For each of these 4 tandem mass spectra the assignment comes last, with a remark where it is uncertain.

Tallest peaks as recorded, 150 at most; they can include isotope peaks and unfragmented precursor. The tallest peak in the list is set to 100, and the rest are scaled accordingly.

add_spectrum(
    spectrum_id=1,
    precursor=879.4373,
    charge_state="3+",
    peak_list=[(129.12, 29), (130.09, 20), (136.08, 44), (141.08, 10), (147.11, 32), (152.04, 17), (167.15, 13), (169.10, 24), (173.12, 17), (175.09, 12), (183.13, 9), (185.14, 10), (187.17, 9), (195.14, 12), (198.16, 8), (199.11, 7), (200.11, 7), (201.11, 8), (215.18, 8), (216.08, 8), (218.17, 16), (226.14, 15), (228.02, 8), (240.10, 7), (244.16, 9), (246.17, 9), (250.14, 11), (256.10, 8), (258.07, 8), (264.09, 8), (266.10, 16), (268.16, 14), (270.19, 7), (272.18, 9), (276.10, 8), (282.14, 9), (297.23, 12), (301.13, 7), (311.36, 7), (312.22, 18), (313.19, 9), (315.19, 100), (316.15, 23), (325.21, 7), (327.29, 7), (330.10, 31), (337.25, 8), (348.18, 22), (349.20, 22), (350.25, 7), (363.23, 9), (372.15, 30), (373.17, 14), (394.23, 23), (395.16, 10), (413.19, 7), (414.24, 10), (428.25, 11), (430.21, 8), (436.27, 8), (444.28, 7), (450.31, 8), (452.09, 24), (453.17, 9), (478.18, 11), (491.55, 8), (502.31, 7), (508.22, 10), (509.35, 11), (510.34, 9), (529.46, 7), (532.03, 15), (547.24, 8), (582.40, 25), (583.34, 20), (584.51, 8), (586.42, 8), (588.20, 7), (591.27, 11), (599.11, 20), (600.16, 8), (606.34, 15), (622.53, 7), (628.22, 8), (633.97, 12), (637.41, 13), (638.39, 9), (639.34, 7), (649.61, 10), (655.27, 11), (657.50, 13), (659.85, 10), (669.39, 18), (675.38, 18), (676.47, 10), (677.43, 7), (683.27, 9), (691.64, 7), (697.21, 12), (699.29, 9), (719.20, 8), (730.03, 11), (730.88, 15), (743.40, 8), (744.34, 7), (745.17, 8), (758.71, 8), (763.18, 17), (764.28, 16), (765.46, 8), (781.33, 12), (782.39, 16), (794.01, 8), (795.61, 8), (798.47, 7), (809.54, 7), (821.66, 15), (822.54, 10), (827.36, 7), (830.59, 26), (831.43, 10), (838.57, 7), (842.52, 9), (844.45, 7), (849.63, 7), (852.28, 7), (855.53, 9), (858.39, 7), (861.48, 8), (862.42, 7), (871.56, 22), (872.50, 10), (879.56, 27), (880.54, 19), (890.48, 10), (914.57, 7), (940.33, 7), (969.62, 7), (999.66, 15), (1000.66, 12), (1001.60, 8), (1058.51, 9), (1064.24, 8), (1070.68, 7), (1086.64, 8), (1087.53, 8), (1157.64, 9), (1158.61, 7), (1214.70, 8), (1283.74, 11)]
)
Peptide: not identified

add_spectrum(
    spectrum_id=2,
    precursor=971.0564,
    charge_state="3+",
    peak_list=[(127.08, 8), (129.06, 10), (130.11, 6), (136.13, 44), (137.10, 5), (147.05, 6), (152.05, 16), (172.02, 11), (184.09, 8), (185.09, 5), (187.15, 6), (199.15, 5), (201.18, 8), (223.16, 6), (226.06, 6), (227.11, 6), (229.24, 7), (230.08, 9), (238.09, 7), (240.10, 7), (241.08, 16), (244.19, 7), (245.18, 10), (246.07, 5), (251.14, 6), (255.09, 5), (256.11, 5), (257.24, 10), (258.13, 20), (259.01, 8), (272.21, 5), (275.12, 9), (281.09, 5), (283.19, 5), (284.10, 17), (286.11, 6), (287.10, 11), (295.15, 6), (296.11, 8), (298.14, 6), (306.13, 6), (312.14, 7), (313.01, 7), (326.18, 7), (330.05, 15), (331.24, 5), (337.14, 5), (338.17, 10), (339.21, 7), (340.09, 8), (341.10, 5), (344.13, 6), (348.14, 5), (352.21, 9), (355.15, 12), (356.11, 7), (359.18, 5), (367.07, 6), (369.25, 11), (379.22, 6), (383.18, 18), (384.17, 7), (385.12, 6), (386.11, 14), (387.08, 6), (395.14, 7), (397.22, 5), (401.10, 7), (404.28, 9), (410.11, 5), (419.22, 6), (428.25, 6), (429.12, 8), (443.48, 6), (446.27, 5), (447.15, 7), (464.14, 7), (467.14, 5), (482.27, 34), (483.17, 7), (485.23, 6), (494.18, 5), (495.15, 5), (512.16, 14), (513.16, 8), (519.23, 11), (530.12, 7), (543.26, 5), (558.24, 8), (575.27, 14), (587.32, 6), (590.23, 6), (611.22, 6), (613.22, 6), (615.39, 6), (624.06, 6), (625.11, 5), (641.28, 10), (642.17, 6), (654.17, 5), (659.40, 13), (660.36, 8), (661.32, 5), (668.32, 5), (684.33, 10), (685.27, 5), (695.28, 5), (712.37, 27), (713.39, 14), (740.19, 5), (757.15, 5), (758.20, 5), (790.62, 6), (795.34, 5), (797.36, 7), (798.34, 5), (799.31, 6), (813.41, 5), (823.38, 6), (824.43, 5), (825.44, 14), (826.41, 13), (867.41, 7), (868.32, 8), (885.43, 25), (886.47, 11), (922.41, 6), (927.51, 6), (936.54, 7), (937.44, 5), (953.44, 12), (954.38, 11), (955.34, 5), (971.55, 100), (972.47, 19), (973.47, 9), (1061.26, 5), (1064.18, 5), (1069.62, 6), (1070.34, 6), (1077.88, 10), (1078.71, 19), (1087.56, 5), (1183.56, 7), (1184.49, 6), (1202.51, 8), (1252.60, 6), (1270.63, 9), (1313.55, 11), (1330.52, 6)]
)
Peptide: GGGGGDEEPGEYQHIQTESPES(+79.97)ADEQK - low, 60%; alternatively GGGGGDEEPGEYQHIQTES(+79.97)PESADEQK - very low, 35%
The site of the modification is ambiguous.
Annotation under the best match: Y immonium 136.13, y1 147.05, b3 172.02, b4 229.24, y2-NH3 or a5 258.13, y2 275.12, b5 286.11, b6-H2O 383.18, b6 401.10, y3 404.28, b7-H2O 512.16, y4 519.23, b7 530.12, y5 590.23, b8 or y6-H3PO4 659.40, y6 757.15, b10 813.41, y8-H3PO4 885.43, y9 1070.34, b21^2+ or y19-H3PO4^2+ 1077.88, y18^2+ 1078.71, y11-H3PO4 1202.51, y22^2+ 1313.55, y12-H3PO4 1330.52

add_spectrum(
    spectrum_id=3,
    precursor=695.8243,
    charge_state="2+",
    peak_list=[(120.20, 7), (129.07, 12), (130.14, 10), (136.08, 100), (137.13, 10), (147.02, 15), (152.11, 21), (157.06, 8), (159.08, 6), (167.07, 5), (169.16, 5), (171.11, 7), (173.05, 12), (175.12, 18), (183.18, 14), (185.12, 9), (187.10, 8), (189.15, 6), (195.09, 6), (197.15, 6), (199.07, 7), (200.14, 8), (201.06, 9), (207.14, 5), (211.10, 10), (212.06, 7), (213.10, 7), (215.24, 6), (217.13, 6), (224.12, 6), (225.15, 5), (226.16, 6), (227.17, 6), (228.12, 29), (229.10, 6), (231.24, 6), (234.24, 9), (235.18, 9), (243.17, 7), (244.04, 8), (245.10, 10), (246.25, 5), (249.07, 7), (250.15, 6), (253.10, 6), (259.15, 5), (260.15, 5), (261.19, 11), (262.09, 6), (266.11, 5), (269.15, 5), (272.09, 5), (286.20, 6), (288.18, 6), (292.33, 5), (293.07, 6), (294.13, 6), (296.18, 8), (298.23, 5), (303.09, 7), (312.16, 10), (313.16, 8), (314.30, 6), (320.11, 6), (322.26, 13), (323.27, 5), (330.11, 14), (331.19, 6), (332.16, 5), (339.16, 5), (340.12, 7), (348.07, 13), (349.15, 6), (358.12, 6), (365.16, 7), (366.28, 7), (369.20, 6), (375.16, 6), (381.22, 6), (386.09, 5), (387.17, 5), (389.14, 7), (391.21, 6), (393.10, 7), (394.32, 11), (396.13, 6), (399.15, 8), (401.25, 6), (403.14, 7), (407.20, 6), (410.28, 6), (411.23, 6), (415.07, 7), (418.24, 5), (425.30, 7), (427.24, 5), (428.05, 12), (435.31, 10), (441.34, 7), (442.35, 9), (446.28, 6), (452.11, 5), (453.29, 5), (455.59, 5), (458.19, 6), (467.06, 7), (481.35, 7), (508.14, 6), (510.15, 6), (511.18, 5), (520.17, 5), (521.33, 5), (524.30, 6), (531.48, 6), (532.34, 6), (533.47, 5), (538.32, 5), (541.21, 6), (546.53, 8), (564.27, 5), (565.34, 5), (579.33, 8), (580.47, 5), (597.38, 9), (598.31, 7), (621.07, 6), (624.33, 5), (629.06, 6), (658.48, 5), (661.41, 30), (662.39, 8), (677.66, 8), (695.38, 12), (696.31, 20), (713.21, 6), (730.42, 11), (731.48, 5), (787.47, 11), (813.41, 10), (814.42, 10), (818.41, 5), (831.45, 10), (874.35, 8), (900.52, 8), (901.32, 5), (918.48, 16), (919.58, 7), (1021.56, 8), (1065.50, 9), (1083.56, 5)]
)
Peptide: LNFSTS(+79.97)PEIFR - medium, 80%; alternatively LNFST(+79.97)SPEIFR - very low, 15%; alternatively LNFS(+79.97)TSPEIFR - very low, 5%
The site of the modification is ambiguous.
Annotation under the best match: F immonium 120.20, y1-H2O 157.06, y1 175.12, a2 200.14, b2-NH3 211.10, b2 228.12, y2 322.26, b3-NH3 358.12, b3 375.16, y3-NH3 418.24, y3 435.31, y4 564.27, y5 661.41, y5 isotope 662.39, y6-H3PO4 730.42, y6-H3PO4 isotope 731.48, y7-H3PO4 831.45, y8-H3PO4 918.48, y8-H3PO4 isotope 919.58, y9-H3PO4 1065.50

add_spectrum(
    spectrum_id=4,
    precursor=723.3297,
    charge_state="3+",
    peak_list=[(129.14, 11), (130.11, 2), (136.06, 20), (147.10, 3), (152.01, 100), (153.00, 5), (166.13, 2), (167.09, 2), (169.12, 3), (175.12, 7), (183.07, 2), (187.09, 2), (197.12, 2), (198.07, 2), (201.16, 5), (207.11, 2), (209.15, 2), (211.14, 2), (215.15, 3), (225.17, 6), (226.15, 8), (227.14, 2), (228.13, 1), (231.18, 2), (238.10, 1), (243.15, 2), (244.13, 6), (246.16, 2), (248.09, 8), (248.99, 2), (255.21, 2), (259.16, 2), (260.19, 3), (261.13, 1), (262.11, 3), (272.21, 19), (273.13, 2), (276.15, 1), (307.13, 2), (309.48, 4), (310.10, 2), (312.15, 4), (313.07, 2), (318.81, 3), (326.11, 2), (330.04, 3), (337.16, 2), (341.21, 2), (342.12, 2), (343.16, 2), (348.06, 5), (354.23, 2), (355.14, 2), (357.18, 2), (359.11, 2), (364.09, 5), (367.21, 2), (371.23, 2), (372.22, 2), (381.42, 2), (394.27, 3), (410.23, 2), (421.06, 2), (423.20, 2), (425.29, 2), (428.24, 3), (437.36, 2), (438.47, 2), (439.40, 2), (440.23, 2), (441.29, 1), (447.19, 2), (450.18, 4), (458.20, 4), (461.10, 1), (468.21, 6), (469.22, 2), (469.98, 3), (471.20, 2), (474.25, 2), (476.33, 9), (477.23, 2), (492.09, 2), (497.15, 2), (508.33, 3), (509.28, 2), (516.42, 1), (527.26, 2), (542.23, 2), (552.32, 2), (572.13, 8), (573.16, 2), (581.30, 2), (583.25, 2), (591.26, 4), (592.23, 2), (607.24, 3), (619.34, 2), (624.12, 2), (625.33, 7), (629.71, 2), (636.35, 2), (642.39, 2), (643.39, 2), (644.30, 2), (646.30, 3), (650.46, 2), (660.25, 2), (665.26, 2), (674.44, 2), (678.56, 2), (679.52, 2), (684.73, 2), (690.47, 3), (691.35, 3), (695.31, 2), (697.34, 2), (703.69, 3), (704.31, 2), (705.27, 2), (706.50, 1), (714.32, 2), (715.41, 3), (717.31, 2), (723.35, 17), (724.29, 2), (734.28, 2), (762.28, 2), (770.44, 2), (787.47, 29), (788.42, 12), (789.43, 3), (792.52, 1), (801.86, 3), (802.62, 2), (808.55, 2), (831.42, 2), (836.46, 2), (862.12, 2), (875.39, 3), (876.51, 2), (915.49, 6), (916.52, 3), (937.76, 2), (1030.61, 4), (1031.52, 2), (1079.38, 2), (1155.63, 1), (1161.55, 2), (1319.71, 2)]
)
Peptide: HSSSS(+79.97)PVSGTMDKPVDLSTR - medium, 75%; alternatively HSSSSPVS(+79.97)GTMDKPVDLSTR - very low, 10%; alternatively HSSS(+79.97)SPVSGTMDKPVDLSTR - very low, 5%
The site of the modification is ambiguous.
Annotation under the best match: y1 175.12, b2-H2O 207.11, b2 225.17, y2-NH3 259.16, b3 312.15, b5-H3PO4 468.21, b5-H3PO4 isotope 469.22, y4 476.33, y4 isotope 477.23, y5 591.26, y5 isotope 592.23, y6 690.47, b7 762.28, y7 787.47, y7 isotope 788.42, y8 915.49, y8 isotope 916.52, y9 1030.61, y9 isotope 1031.52

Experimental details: The analysed material came from Mus musculus. The instrument used was Orbitrap Fusion Lumos. Expect fragment mass errors of up to 0.5 m/z.